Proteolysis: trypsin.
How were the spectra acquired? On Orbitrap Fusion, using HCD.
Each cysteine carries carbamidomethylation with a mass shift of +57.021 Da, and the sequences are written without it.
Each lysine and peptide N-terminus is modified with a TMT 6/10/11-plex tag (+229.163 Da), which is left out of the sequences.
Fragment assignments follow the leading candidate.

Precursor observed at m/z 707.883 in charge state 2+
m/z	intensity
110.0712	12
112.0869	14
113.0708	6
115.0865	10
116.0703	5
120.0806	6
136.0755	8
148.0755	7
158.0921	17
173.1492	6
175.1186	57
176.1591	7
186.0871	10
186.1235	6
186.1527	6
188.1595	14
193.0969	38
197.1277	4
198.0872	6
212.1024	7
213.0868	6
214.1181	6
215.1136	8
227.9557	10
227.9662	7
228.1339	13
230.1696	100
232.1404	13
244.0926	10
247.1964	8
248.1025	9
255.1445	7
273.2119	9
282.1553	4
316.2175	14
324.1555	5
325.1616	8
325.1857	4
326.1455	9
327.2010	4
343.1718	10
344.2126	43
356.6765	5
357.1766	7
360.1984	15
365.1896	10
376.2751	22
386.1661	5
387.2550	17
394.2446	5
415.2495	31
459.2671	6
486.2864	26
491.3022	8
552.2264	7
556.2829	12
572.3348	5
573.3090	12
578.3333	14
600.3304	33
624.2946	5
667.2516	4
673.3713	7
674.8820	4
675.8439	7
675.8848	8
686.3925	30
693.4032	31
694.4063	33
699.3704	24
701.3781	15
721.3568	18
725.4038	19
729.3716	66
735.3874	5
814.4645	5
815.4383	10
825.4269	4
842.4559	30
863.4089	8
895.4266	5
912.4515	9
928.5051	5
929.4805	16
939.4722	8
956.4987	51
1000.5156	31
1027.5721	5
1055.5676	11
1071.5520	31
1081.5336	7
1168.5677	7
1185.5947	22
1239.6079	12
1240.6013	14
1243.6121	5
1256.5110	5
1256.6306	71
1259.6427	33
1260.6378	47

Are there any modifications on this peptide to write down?
No reportable modification.

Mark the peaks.
imm. R-NH3 112.09
y1-NH3 158.09
y1 175.12
AN internal 186.09
NV-CO internal 186.12
NV internal 214.12
y2-NH3 215.11
LN internal 228.13
whole tag 230.17
y2 232.14
NE internal 244.09
a1 316.22
LNV internal 327.20
y3-NH3 343.17
b1 344.21
NEL internal 357.18
y3 360.20
AANE internal 386.17
a2 387.26
b2 415.25
y4 459.27
b3 486.29
y5-NH3 556.28
a4 572.33
y5 573.31
b4 600.33
y6 686.39
precursor-NH3++ 699.37
a5 701.38
b5 729.37
a6 814.46
y7 815.44
b6-NH3 825.43
b6 842.46
y8-NH3 912.45
a7 928.51
y8 929.48
b7-NH3 939.47
b7 956.50
y9 1000.52
a8 1027.57
b8 1055.57
y10 1071.55

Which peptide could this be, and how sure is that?
* NAANELNVQGR, 99%

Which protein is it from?
Serine/threonine-protein kinase mTor (mTor, Q9VK45), residues 1405 to 1415 (other genes whose proteins hold it: 1).

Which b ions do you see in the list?
b1, b2, b3, b4, b5, b6, b7 and b8.

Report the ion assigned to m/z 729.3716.
The ion at m/z 729.3716 is b5, corresponding to the first 5 residues (NAANE), charge 1+.